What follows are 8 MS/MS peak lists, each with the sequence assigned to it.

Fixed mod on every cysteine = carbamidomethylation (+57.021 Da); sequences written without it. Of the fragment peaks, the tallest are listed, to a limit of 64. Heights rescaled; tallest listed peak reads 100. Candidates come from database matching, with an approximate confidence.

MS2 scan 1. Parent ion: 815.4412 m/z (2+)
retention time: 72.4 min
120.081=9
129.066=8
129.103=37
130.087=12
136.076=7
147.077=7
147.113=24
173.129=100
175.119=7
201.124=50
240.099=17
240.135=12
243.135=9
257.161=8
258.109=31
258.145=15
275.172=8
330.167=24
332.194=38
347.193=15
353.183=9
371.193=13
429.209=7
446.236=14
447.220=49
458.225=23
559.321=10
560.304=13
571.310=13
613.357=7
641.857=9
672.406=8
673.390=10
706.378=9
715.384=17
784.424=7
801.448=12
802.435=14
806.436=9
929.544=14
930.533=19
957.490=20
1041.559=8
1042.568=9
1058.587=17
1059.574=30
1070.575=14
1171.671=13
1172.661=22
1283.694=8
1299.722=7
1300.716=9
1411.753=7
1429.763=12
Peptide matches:
#1 SIEQLEKELLN(deam)GQK 0.99
Error: +3.5 ppm; Bonds covered: 12 of 13; Protein: Glycerol-3-phosphate dehydrogenase [NAD(+)], cytoplasmic (GPD1, P21695); Protein positions: 283-296
Annotated peaks: 173.129 a2 | 201.124 b2 | 447.220 y4 | 332.194 y3 | 129.103 y1-H2O | 258.109 int. EQ | 1059.574 y9 | 147.113 y1 | 330.167 b3 | 458.225 b4 | 1172.661 y10 | 957.490 b8 | 930.533 y8 | 240.099 int. EQ-H2O | 715.384 y12 2+ | 258.145 y2-NH3 | 802.435 y7 | 1070.575 b9 | 560.304 y5 | 571.310 b5 | 371.193 int. IEQ | 1429.763 y12 | 130.087 y1-NH3 | 673.390 y6 | 1042.568 y9-H2O isotope | 706.378 y12-H2O 2+ | 806.436 prec-H2O 2+ | 243.135 int. IE | 353.183 int. IEQ-H2O | 1300.716 y11 | 641.857 y11-H2O 2+ | 1041.559 y9-H2O | 275.172 y2 | 257.161 y2-H2O | 1283.694 y11-NH3 | 429.209 y4-H2O | 1411.753 y12-H2O | 784.424 y7-H2O

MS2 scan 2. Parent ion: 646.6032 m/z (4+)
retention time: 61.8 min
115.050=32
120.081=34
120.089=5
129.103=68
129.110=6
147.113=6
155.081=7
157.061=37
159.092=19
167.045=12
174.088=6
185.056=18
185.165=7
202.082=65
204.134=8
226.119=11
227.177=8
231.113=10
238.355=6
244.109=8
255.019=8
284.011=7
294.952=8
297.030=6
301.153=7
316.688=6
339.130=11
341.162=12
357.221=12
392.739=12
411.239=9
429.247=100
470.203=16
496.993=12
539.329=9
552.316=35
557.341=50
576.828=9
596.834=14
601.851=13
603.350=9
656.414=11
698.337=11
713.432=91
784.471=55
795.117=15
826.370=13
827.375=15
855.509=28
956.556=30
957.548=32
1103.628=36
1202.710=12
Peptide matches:
#1 SNPGWENLEKLLVFTAAGVKPQGK 0.99
Error: -0.8 ppm; Bonds covered: 12 of 23; Protein: Bifunctional polynucleotide phosphatase/kinase (PNKP, Q96T60); Protein positions: 143-166
Annotated peaks: 429.247 y4 | 713.432 y7 | 129.103 y1-H2O | 202.082 b2 | 784.471 y8 | 557.341 y5 | 1103.628 y11 | 552.316 y11 2+ | 120.081 imm F | 956.556 y10 | 855.509 y9 | 159.092 imm W | 185.056 b2-NH3 | 470.203 int. PGWE | 601.851 y12 2+ | 357.221 y7 2+ | 392.739 y8 2+ | 341.162 int. PGW | 656.414 y6 | 339.130 b4-NH3 | 226.119 int. PQ | 411.239 y4-H2O | 244.109 int. GW | 204.134 y2 | 227.177 int. LL | 155.081 int. PG | 301.153 int. TAAG | 174.088 a2 | 147.113 y1

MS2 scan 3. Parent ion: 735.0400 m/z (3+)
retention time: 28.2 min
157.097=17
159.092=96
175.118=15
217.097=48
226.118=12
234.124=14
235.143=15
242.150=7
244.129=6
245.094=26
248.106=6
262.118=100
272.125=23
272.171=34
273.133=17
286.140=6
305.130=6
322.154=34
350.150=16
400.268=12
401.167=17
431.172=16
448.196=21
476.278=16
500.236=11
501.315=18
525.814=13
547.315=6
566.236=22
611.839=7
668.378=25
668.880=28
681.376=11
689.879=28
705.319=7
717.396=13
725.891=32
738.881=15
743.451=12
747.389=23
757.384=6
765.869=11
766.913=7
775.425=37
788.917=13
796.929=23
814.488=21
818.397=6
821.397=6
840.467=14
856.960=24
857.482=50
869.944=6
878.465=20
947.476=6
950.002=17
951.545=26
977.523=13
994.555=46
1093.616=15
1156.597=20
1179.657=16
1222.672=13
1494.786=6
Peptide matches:
#1 FNWYVDGVEVHNAK(carb)TKPR 0.99
Error: +0.5 ppm; Bonds covered: 14 of 17
Annotated peaks: 262.118 b2 | 159.092 imm W | 857.482 y7 | 994.555 y8 | 322.154 int. WY-CO | 272.171 y2 | 689.879 y12 2+ | 245.094 b2-NH3 | 272.125 int. VDG | 747.389 y13 2+ | 796.929 y14 2+ | 448.196 b3 | 878.465 y15 2+ | 501.315 y4 | 157.097 int. GV | 401.167 int. DGVE | 431.172 b3-NH3 | 350.150 int. WY | 738.881 y13-NH3 2+ | 1093.616 y9 | 175.118 y1 | 234.124 a2 | 840.467 y7-NH3 | 977.523 y8-NH3 | 1222.672 y10 | 400.268 y3 | 743.451 y6 | 681.376 y12-NH3 2+ | 611.839 y10 2+ | 547.315 y9 2+ | 286.140 int. GVE | 869.944 y15-NH3 2+

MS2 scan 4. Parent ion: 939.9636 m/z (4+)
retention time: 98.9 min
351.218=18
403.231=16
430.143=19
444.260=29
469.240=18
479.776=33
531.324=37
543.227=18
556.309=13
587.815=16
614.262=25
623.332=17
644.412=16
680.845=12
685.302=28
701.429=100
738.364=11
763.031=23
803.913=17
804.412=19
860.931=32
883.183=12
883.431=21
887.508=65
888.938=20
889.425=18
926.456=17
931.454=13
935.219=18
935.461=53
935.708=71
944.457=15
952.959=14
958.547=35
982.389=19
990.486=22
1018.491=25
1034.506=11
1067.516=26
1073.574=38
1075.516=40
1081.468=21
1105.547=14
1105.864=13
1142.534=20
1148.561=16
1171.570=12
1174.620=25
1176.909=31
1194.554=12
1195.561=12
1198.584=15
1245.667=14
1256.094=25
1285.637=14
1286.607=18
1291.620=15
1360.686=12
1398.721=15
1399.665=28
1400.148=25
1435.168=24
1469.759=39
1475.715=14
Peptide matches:
#1 NLSQILSDREEIAHNMQSTLDDATDAWGIKVER isolated at M+1 0.90
Bonds covered: 20 of 32; Protein: Stomatin (STOM, P27105); Protein positions: 159-191
Annotated peaks: 701.429 y6 | 935.708 prec-NH3 4+ isotope | 887.508 y7 | 935.461 prec-NH3 4+ | 1075.516 y19 2+ | 1469.759 b13 | 1073.574 y9 | 531.324 y4 | 958.547 y8 | 479.776 y8 2+ | 860.931 b15 2+ | 1176.909 y31 3+ | 444.260 y7 2+ | 1399.665 b25 2+ | 1067.516 y28 3+ | 1256.094 b22 2+ | 1018.491 y18 2+ | 1174.620 y10 | 1435.168 b26 2+ | 763.031 y20 3+ | 990.486 b17 2+ | 888.938 y16 2+ | 804.412 b14 2+ isotope | 351.218 y6 2+ | 935.219 prec-H2O 4+ | 623.332 y11 2+ | 926.456 b16 2+ | 803.913 b14 2+ | 644.412 y5 | 587.815 y10 2+ | 403.231 y3 | 1398.721 b12 | 1198.584 b21 2+ | 1291.620 b23 2+ | 944.457 y17-NH3 2+ | 1285.637 b11 | 1245.667 y11 | 1475.715 y13 | 556.309 b5 | 1360.686 y12 | 680.845 y12 2+ | 738.364 y13 2+

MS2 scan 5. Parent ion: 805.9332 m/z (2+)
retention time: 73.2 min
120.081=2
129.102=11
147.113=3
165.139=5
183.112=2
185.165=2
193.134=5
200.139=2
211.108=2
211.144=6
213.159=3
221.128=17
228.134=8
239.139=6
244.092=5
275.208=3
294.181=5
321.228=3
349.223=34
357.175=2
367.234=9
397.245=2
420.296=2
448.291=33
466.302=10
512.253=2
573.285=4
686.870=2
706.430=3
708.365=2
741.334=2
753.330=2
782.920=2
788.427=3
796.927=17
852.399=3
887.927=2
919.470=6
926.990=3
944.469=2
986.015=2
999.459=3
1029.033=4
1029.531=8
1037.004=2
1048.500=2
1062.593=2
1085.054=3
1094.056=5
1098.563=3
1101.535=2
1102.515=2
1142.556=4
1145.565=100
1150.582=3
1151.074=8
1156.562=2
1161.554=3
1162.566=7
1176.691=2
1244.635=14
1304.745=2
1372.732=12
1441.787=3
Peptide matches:
#1 (ac)-PVKVPENPPSMVFK 0.99
Error: -1.2 ppm; Bonds covered: 8 of 13; Protein: Transgelin (TAGLN, Q01995); Protein positions: 76-89
Annotated peaks: 1145.565 y10 | 349.223 b3-H2O | 448.291 b4-H2O | 796.927 prec-H2O 2+ | 221.128 b2-H2O | 1244.635 y11 | 1372.732 y12 | 129.102 y1-H2O | 466.302 b4 | 367.234 b3 | 919.470 y8 | 211.144 a2 | 239.139 b2 | 244.092 int. EN | 294.181 y2 | 573.285 y10 2+ | 147.113 y1 | 788.427 b7-H2O | 686.870 y12 2+ | 120.081 imm F | 512.253 int. PPSMV | 708.365 y6 | 1048.500 y9

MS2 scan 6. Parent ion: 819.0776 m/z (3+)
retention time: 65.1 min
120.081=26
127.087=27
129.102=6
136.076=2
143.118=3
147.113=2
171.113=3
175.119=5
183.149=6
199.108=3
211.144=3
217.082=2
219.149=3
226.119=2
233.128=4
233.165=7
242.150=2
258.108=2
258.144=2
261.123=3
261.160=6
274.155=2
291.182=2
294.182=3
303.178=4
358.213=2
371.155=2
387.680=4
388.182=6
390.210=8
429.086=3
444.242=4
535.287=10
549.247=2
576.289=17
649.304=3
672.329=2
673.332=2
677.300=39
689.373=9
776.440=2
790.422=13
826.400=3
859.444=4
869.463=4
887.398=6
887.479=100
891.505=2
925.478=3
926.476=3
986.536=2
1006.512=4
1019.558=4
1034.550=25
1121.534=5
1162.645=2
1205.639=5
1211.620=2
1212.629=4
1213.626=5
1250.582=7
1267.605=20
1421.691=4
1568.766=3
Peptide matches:
#1 DRYGGQPLFSEK(carb)FPTLWSGAR 0.99
Error: +1.2 ppm; Bonds covered: 13 of 20; Protein: Heterogeneous nuclear ribonucleoprotein U-like protein 2 (HNRNPUL2, Q1KMD3); Protein positions: 262-282
Annotated peaks: 887.479 y8 | 677.300 b6 | 120.081 imm F | 1034.550 y9 | 576.289 y5 | 790.422 y7 | 689.373 y6 | 390.210 y4 | 1250.582 b11 | 233.165 int. LF-CO | 388.182 int. SEK(carb) | 183.149 int. PL-CO | 261.160 int. LF | 175.119 y1 | 1121.534 b10 | 1205.639 y10 | 387.680 b7 2+ | 1421.691 b12 | 444.242 y8 2+ | 303.178 y3 | 869.463 y8-H2O | 199.108 int. PT | 171.113 int. PT-CO | 649.304 a6 | 1568.766 b13 | 211.144 int. PL | 217.082 int. SE | 136.076 imm Y | 226.119 int. QP | 549.247 b5 | 358.213 int. PLF

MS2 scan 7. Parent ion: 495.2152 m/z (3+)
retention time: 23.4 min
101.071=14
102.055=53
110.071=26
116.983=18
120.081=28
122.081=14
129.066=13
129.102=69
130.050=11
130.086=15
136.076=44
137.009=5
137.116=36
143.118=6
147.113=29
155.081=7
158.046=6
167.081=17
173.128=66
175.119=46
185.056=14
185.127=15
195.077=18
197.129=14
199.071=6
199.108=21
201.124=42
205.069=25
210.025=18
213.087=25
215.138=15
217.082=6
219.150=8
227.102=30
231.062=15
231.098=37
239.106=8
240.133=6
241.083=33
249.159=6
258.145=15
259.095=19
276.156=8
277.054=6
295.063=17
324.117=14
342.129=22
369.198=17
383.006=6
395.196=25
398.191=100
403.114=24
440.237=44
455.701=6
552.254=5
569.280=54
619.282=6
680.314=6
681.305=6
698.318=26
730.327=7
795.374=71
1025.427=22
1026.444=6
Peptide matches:
#1 EETVN(deam)DPEEAGHR 0.99
Error: +1.0 ppm; Bonds covered: 9 of 12; Protein: Nucleolar protein 56 (NOP56, O00567); Protein positions: 541-553
Annotated peaks: 398.191 y7 2+ | 795.374 y7 | 173.128 int. TV-CO | 569.280 y5 | 102.055 a1 | 175.119 y1 | 440.237 y4 | 201.124 int. TV | 231.098 a2 | 241.083 b2-H2O | 227.102 int. PE | 698.318 y6 | 110.071 imm H | 213.087 int. DP | 342.129 b3-H2O | 1025.427 y9 | 199.108 int. PE-CO | 259.095 b2 | 369.198 y3 | 231.062 int. N(deam)D | 101.071 int. AG-CO | 129.066 int. AG | 680.314 y6-H2O | 455.701 y8 2+ | 552.254 y5-NH3

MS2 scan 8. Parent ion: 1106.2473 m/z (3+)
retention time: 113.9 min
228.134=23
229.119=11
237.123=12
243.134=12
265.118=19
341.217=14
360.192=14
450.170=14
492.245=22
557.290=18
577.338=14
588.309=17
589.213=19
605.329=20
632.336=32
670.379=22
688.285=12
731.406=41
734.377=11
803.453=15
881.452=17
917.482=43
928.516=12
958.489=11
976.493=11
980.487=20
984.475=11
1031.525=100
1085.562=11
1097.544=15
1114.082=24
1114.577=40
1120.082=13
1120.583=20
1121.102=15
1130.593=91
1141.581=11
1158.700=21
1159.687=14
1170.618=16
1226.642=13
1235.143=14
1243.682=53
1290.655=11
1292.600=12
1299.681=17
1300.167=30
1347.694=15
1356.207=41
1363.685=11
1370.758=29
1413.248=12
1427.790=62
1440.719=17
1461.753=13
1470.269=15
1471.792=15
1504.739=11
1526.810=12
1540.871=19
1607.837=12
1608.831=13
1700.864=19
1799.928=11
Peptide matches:
#1 YTLNILEEIGGGQKVNDDIIVNWVNETLR isolated at M+1 0.90
Bonds covered: 17 of 28; Protein: Plastin-2 (LCP1, P13796); Protein positions: 502-530
Annotated peaks: 1031.525 y8 | 1130.593 y9 | 1243.682 y10 | 917.482 y7 | 731.406 y6 | 1356.207 y24 2+ | 1114.577 y20 2+ isotope | 632.336 y5 | 1114.082 y20 2+ | 228.134 int. LN | 670.379 y11-NH3 2+ | 492.245 b4 | 605.329 b5 | 980.487 b18 2+ | 1700.864 y14 | 265.118 b2 | 557.290 y9-NH3 2+ | 588.309 b5-NH3 | 1170.618 y21 2+ | 1471.792 y12 | 1347.694 y24-NH3 2+ | 341.217 int. LNI | 360.192 b3-H2O | 1235.143 y22 2+ | 577.338 a5 | 1226.642 y10-NH3 | 243.134 int. LE | 237.123 a2 | 229.119 int. DI | 1085.562 y19 2+ | 976.493 b8 | 1290.655 y23-H2O 2+ | 958.489 b8-H2O | 1799.928 y15

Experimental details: The sample originates from Homo sapiens. Digestion enzyme: trypsin. Fragmentation | HCD.